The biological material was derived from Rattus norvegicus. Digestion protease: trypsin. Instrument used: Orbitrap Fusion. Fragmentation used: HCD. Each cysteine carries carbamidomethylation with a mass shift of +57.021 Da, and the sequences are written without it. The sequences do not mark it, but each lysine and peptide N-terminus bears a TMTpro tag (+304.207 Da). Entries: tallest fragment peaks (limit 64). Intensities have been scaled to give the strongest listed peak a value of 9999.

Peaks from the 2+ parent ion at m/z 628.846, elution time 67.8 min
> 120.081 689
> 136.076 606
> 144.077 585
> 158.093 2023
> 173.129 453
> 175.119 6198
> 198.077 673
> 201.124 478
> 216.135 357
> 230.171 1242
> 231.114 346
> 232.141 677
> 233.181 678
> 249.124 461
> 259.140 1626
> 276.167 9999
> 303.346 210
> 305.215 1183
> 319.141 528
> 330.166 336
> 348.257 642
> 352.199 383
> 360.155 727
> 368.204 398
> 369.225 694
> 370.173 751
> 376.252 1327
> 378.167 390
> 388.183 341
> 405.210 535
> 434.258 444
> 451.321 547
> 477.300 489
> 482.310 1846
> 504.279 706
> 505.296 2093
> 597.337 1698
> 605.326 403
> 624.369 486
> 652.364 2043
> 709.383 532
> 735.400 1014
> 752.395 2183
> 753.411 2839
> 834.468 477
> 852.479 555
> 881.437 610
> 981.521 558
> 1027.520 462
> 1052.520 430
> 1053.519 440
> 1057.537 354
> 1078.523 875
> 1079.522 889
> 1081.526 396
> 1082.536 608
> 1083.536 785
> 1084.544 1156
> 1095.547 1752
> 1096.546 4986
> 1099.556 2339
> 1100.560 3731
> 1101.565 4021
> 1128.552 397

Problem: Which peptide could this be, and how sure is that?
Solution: {"AEFTVETR": 0.99}

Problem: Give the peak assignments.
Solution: {"imm F": 120.08, "y1-NH3": 158.09, "int(TV-CO)": 173.13, "y1": 175.12, "int(TV)": 201.12, "int(FT-H2O)": 231.11, "int(FT)": 249.12, "y2-NH3": 259.14, "y2": 276.17, "cleaved tag": 305.22, "int(TVE)": 330.17, "a1": 348.26, "int(EFT-H2O)": 360.16, "b1": 376.25, "int(EFT)": 378.17, "y3-NH3": 388.18, "y3": 405.21, "a2": 477.30, "y4": 504.28, "b2": 505.30, "y5": 605.33, "a3": 624.37, "b3": 652.36, "b4-H2O": 735.40, "y6": 752.40, "b4": 753.41, "b5-H2O": 834.47, "b5": 852.48, "y7": 881.44, "b6": 981.52}

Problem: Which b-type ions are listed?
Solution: b1, b2, b3, b4, b5 and b6.

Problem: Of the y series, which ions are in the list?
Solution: y1, y2, y3, y4, y5, y6 and y7.